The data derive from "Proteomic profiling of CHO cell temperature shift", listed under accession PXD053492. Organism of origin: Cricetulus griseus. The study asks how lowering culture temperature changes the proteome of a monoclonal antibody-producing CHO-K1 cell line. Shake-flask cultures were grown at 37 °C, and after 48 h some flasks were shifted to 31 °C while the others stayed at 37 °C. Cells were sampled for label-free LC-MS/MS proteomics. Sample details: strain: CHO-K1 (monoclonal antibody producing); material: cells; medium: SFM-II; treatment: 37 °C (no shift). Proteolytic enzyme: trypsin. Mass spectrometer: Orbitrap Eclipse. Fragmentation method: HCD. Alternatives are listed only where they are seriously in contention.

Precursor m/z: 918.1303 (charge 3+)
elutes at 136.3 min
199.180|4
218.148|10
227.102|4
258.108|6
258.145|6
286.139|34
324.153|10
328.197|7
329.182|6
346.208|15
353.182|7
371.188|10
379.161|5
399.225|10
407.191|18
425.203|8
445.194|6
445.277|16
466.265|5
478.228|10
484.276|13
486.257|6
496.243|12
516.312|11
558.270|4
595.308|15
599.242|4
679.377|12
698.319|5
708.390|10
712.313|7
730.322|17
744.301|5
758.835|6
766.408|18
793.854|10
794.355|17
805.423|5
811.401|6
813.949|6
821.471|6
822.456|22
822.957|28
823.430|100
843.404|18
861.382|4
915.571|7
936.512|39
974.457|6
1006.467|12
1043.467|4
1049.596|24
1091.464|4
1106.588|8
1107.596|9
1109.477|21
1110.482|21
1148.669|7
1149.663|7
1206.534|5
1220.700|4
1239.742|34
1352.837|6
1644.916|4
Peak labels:
y2 +AK: 218.15
y3 +Q: 346.21
y4 +V: 445.28
y5 +A: 516.31
y6 +Y: 679.38
y7 +S: 766.41
y8 +G: 823.43
y9 +L: 936.51
y10 +L: 1049.60
y11 +V: 1148.67
y16^2: 822.46
b3 +DGI: 286.14
b4 +L: 399.23
b5 +S: 486.26
b7 +DE: 730.32
b8 +I: 843.40
b9 +Y: 1006.47
b10 +C: 1109.48
b11 +P: 1206.53
y3-18: 328.20
y3-17: 329.18
y8-18: 805.42
y16-17^2: 813.95
b7-18: 712.31
b10-18: 1091.46
a3: 258.15
int PE: 227.10
int PPE: 324.15
int GSYA: 379.16
int PPET: 425.20
int LSDE: 445.19
int PPETA: 496.24
int PPETAV: 595.31
y16^2 M+1: 822.96
b10 M+1: 1110.48
y11 M+1: 1149.66
Sequences that fit: {"DGILSDEIYCPPETAVLLGSYAVQAK": "confident"}
PTMs: none
Calculated mass: 2751.3677 Da
Precursor mass error: +0.5 ppm
Intensity explained: 70%
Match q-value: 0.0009
Observed mass: 2751.369 Da
Order not fixed by the main ion series: D1-I3, D6-E7, P12-A15, A25-K26